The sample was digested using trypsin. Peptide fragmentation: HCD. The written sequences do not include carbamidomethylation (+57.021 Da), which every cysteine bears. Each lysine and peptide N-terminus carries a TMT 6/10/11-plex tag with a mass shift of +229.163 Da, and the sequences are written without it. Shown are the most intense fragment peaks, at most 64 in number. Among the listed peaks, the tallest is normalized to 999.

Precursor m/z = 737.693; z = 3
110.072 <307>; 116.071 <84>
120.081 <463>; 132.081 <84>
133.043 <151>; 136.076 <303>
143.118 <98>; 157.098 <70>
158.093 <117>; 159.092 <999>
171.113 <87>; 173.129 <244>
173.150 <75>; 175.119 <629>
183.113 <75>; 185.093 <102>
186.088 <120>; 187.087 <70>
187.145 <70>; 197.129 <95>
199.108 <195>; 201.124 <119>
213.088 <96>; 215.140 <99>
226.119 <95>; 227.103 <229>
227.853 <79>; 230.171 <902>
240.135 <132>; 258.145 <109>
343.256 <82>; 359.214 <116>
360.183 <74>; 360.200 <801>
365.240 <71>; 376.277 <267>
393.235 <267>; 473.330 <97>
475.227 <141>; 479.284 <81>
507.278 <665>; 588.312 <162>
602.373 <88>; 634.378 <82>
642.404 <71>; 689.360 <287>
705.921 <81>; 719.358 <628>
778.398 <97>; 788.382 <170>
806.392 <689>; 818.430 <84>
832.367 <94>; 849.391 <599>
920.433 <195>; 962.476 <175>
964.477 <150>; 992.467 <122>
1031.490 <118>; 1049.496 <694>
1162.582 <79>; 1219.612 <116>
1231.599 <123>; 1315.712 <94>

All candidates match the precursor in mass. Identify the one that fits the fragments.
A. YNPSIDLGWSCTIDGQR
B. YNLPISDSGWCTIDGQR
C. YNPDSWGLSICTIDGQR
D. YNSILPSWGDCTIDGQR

C, peptide YNPDSWGLSICTIDGQR.

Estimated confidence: very high
Annotated peaks:
| m/z | ion |
|---|---|
| 175.119 | y1 |
| 360.200 | y3 |
| 475.227 | y4 |
| 588.312 | y5 |
| 689.360 | y6 |
| 849.391 | y7 |
| 962.476 | y8 |
| 1219.612 | y11 |
| 393.235 | b1 |
| 507.278 | b2 |
| 719.358 | b4 |
| 806.392 | b5 |
| 992.467 | b6 |
| 1049.496 | b7 |
| 1162.582 | b8 |
| 158.093 | y1-NH3 |
| 832.367 | y7-NH3 |
| 788.382 | b5-H2O |
| 1031.490 | b7-H2O |
| 1231.599 | b9-H2O |
| 365.240 | a1 |
| 479.284 | a2 |
| 778.398 | a5 |
| 964.477 | a6 |
| 143.118 | internal-GL-CO |
| 171.113 | internal-GL |
| 173.129 | internal-LS-CO |
| 183.113 | internal-LS-H2O |
| 185.093 | internal-PD-CO |
| 186.088 | internal-GQ |
| 187.145 | internal-TI-CO |
| 197.129 | internal-TI-H2O |
| 201.124 | internal-LS |
| 213.088 | internal-PD |
| 215.140 | internal-TI |
| 240.135 | internal-GLS-H2O |
| 258.145 | internal-GLS |
| 133.043 | imm(C(cam)) |
| 136.076 | imm(Y) |
| 159.092 | imm(W) |
| 230.171 | intact tag |